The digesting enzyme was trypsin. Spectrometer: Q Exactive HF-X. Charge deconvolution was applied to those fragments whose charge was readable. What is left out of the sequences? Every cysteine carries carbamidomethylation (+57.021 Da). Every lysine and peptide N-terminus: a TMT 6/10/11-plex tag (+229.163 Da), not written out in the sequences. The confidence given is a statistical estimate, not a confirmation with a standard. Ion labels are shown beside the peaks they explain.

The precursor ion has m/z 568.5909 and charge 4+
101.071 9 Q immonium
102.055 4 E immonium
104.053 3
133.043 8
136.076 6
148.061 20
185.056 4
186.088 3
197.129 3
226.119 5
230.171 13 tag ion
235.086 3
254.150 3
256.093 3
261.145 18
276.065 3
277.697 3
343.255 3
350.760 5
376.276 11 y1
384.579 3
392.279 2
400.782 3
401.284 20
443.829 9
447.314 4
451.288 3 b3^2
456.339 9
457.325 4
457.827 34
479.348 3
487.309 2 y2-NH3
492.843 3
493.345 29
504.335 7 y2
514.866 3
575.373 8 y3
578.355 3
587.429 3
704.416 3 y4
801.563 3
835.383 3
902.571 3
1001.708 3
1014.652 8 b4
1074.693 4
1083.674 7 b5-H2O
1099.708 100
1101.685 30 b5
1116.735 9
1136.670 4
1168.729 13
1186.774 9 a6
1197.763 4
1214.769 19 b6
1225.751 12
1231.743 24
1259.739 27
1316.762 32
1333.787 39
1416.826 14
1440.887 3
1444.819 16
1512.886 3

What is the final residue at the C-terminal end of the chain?
K = lysine.

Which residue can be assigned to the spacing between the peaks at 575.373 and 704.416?
Here the gap is 129.043, a match for glutamate (E) with its residue mass of 129.043.

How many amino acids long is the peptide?
It has 13 residues.

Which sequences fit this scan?
WKQLSLPQQEAQK
Probability correct: 0.99

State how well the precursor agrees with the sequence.
The mass error is -0.5 ppm, as the calculated m/z is 568.5912.

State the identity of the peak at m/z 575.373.
The peak at m/z 575.373 is assigned to y3, which represents the last 3 residues (AQK), charge 1+.

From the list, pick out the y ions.
y1, y2, y3 and y4.